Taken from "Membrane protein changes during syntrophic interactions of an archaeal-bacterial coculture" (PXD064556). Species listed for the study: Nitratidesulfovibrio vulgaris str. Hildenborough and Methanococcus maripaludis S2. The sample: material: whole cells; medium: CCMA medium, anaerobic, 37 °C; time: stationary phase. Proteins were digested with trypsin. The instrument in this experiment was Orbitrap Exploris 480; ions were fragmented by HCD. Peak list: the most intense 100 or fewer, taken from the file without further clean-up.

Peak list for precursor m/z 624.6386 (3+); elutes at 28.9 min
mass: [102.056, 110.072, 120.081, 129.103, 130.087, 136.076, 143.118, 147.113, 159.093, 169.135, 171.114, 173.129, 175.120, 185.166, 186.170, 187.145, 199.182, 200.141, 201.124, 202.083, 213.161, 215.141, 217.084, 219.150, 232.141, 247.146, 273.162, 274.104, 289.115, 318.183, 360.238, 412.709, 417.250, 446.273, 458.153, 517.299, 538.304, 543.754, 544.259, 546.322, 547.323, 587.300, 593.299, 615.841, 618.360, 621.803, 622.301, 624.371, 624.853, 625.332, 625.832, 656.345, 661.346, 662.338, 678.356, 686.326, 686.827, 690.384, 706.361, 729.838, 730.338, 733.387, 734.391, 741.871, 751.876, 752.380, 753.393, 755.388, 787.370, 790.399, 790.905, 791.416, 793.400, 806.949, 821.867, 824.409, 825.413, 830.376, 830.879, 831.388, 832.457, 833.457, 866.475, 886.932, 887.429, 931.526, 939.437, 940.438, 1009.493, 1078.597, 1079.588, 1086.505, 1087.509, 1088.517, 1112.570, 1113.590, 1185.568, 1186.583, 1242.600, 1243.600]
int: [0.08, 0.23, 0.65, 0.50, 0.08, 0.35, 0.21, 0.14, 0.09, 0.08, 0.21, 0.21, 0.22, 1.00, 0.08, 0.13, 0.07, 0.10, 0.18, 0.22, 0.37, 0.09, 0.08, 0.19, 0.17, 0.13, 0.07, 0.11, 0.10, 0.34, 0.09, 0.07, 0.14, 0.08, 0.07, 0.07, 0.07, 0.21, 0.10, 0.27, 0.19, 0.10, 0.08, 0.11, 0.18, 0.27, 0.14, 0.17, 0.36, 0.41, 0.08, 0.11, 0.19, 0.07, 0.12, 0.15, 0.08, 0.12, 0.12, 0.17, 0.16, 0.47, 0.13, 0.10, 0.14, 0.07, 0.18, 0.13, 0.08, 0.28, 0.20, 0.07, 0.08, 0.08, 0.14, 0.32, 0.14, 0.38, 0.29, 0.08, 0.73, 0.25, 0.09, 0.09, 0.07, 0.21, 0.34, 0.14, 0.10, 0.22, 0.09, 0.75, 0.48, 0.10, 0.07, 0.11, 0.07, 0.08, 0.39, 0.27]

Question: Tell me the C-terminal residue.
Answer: Arginine (R).

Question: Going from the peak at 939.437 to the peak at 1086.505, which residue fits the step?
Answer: Subtraction gives 147.068, which matches the residue mass of phenylalanine (F) (147.068).

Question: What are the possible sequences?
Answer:
- VLSNSEGVFDYDWKGR - confident, 99%

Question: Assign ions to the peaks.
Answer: 175.120 is y1 | 232.141 is y2 | 360.238 is y3 | 546.322 is y4 | 661.346 is y5 | 824.409 is y6 | 412.709 is y6(2+) | 939.437 is y7 | 1086.505 is y8 | 543.754 is y8(2+) | 1185.568 is y9 | 593.299 is y9(2+) | 1242.600 is y10 | 621.803 is y10(2+) | 686.326 is y11(2+) | 729.838 is y12(2+) | 830.376 is y14(2+) | 886.932 is y15(2+) | 213.161 is b2 | 821.867 is y14-NH3(2+) | 185.166 is a2 | 173.129 is int. LS-CO | 201.124 is int. LS | 202.083 is int. SN | 217.084 is int. SE | 219.150 is int. VF-CO | 247.146 is int. VF | 274.104 is int. SEG | 289.115 is int. SNS | 102.056 is imm(E) | 120.081 is imm(F) | 136.076 is imm(Y) | 159.093 is imm(W) | 186.170 is a2 iso1 | 544.259 is y8(2+) iso1 | 622.301 is y10(2+) iso1 | 686.827 is y11(2+) iso1 | 730.338 is y12(2+) iso1 | 825.413 is y6 iso1 | 830.879 is y14(2+) iso1 | 887.429 is y15(2+) iso1 | 940.438 is y7 iso1 | 1087.509 is y8 iso1 | 1088.517 is y8 iso2 | 1243.600 is y10 iso1
Apparently also in the isolation window: AVFVVDATGTIR, charge 2, m/z 624.85; its peaks: 171.114 is b2 | 318.183 is b3 | 417.250 is b4 | 446.273 is y4 | 547.323 is y5 | 618.360 is y6 | 733.387 is y7 | 832.457 is y8 | 931.526 is y9 | 1078.597 is y10